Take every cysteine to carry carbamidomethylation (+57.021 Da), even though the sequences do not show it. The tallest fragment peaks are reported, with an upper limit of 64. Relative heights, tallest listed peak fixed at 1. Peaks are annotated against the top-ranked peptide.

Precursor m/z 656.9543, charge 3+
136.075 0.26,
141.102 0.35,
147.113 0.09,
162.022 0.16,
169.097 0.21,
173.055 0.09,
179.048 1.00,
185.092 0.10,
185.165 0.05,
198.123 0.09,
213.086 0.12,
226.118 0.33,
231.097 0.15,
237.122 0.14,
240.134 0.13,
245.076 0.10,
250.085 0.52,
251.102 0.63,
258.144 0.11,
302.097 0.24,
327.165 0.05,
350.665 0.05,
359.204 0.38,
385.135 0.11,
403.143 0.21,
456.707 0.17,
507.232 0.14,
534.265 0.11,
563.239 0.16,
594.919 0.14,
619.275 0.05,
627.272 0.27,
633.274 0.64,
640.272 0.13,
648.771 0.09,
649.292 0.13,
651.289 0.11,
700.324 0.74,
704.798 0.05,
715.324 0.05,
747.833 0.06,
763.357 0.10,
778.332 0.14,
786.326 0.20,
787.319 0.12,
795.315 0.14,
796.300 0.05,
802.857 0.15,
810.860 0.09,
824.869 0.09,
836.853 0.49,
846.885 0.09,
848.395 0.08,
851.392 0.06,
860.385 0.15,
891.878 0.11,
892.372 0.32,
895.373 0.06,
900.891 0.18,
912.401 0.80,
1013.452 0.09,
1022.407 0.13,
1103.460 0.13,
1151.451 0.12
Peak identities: y1 +C = 179.048, y2 +A = 250.085, y5 +KGV = 534.265, y6 +D = 649.292, y7 +E = 778.332, y9 +ED = 1022.407, y10 +E = 1151.451, y11^2 +K = 640.272, y12^2 +E = 704.798, y13^2 +Y = 786.326, y14^2 +T = 836.853, y15^2 +Q = 900.891, y16^3 +P = 633.274, b2 +AP = 169.097, b14^2 = 810.860, b15^2 +V = 860.385, y15-H2O^2 = 891.878, y15-NH3^2 = 892.372, b15-H2O^2 = 851.392, a2 = 141.102, PQT internal = 327.165, immonium Y = 136.075
Best hit: APQTYEKEEDEDKGVAC
How sure: 99%
Calculated monoisotopic mass: 1967.8419 Da
Intensity explained: 43%
Cleavages seen: 14 of 16
Source protein: AT-rich interactive domain-containing protein 1B (ARID1B, Q8NFD5)
Protein positions: 2061-2077
Species: Homo sapiens
Precursor neutral mass: 1967.841 Da
Order not shown by the fragments: E9-D10, K13-G14

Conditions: The biological source of the sample is Homo sapiens. Experimental condition: strain: K562; treatment: none (nuclear proteome); extract: nuclear extract, FASP digest; method: label-free, SAX fractionation; fraction: SAX pH 3. Fragmentation used: HCD.